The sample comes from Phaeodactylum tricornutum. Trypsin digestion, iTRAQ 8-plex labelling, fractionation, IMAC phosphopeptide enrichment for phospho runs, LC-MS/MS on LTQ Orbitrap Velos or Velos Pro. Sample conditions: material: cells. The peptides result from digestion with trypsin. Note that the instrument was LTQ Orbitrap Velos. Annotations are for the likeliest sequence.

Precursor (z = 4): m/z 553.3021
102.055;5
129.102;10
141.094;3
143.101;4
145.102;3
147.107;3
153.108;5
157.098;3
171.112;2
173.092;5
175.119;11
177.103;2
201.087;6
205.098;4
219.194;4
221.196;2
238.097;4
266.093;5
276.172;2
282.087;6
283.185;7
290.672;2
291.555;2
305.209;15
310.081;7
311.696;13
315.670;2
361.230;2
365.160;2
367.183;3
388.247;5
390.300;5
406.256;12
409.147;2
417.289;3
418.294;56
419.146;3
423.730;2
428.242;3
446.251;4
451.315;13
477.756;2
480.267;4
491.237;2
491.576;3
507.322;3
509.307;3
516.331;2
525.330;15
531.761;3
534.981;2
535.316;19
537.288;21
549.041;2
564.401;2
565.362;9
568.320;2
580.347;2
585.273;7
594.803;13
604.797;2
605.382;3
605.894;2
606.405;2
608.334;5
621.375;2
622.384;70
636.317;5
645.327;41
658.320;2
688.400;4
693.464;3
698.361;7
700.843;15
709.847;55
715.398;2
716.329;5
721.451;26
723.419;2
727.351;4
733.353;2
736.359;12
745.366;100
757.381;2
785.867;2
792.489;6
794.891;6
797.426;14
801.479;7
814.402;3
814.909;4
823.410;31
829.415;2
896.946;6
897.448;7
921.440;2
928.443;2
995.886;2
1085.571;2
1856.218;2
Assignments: {"y1+": 175.12, "y3+": 446.25, "y6+": 733.35, "y6++": 367.18, "y7++": 423.73, "y8++": 480.27, "y9++": 537.29, "y10++": 594.80, "y11++": 645.33, "y12++": 709.85, "y13++": 745.37, "y14++": 794.89, "y15++": 823.41, "y16++": 896.95, "b1+": 418.29, "b2+": 565.36, "b3+": 622.38, "b4+": 721.45, "b5+": 792.49, "y3-H2O+": 428.24, "y6-NH3+": 716.33, "y7-NH3+": 829.42, "y11-H2O++": 636.32, "y12-H2O++": 700.84, "y13-H2O++": 736.36, "y15-H2O++": 814.40, "a1+": 390.30, "a4+": 693.46, "parent-NH3++++": 549.04, "internal-GV-CO": 129.10, "internal-GV": 157.10, "internal-VA": 171.11, "internal-AT": 173.09, "internal-FG-CO": 177.10, "internal-AE": 201.09, "internal-FG": 205.10, "immonium E": 102.06, "y15-H2O++ iso1": 814.91, "y16++ iso1": 897.45}
Peptide call: [+304.2054]-IFGVAETDNLIATDRDR
Match confidence: 99%
Mods: an iTRAQ 8-plex tag on the N-terminus
Precursor error: +6.7 ppm
Backbone bonds with an ion: 13 of 16
From protein: Uncharacterized protein (PHATRDRAFT_46187, B7G0C7)
Protein positions: 123-139
Protein's organism: Phaeodactylum tricornutum
Observed mass: 2209.179 Da
Stretches of unproven order: A12-D14, R15-D16